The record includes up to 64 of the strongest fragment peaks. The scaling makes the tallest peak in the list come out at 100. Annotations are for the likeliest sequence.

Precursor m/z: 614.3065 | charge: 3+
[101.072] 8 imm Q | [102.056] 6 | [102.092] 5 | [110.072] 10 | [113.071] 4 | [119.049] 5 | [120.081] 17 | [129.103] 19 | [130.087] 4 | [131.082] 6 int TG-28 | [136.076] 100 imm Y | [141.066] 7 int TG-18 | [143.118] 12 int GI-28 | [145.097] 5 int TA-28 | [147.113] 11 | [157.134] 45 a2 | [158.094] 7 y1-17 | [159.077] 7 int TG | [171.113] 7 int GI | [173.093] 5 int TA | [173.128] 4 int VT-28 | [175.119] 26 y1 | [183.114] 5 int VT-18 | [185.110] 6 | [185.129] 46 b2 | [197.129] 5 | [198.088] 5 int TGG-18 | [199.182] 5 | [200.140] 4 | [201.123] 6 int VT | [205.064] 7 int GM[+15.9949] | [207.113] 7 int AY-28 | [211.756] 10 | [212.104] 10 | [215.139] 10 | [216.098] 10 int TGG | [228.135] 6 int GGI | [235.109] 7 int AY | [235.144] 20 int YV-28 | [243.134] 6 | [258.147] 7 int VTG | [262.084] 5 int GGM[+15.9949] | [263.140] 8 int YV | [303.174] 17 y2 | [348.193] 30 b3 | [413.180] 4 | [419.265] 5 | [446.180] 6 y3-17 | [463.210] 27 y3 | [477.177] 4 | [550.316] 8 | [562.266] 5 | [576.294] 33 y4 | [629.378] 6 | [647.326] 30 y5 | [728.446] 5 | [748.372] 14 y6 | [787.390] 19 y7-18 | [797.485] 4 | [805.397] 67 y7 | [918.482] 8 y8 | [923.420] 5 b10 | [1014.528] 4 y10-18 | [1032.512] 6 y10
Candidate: IAYVTGGM[+15.9949]GGIGTAIC[+57.0215]QR
ID confidence: 0.99
Mods: oxidation on M8 and carbamidomethylation on C16; Elemental formula: C77H129N23O25S2; Calculated mass: 1839.8971 Da; Intensity explained: 78%; Bonds covered: 11 of 17; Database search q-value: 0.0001; From protein: Acetoacetyl-CoA reductase (phaB, P14697); Order taken from the database: I1-A2, V4-M8

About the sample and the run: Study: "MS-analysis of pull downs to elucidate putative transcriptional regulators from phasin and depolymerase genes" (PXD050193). The sample was taken from Cupriavidus necator H16. Cleavage enzyme: trypsin. Acquired on Q Exactive HF. Peaks come from MaxQuant's processed lists, in which most multiply charged fragments are given as 1+.